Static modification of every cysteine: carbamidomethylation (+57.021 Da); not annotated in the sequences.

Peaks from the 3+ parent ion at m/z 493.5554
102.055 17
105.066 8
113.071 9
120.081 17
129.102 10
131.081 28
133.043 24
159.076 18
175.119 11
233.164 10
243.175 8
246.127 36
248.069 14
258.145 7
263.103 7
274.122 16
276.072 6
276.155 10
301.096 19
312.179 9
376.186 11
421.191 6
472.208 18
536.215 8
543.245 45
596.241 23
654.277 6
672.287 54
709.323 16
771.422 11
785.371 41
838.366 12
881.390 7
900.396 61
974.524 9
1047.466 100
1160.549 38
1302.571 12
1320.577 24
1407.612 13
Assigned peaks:
ion	m/z
Imm-E	102.055
Imm-F	120.081
a2	131.081
Imm-C(cam)	133.043
b2	159.076
y1	175.119
CL-CO internal	246.127
SC internal	248.069
FD internal	263.103
CL internal	274.122
b3-H2O	301.096
y2	312.179
LFD internal	376.186
CLF internal	421.191
y3	472.208
CLFD internal	536.215
y4	543.245
y5-H2O	654.277
y5	672.287
y6	785.371
y7	900.396
y8	1047.466
y9	1160.549
y10-H2O	1302.571
y10	1320.577
y11	1407.612
Call: ASCLFDIEACHR (99%)
Mass error: +0.1 ppm
Share of listed intensity explained: 82%
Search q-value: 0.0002
Protein: PDZ domain-containing protein 8 (PDZD8, Q8NEN9)
Species: Homo sapiens
Observed mass: 1477.644 Da
Residues whose order the peaks leave open: none

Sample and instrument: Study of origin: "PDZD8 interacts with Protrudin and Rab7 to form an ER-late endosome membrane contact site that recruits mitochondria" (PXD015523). The biological source of the sample is Homo sapiens. Experimental condition: strain: HCT116; material: cells; treatment: DSP crosslinking; extract: immunoprecipitation, on-bead tryptic digest. Peptides were generated by digestion with trypsin. The mass spectrometer used for acquisition was Q Exactive Plus. Fragment peaks have been charge-reduced to 1+ wherever their charge could be determined.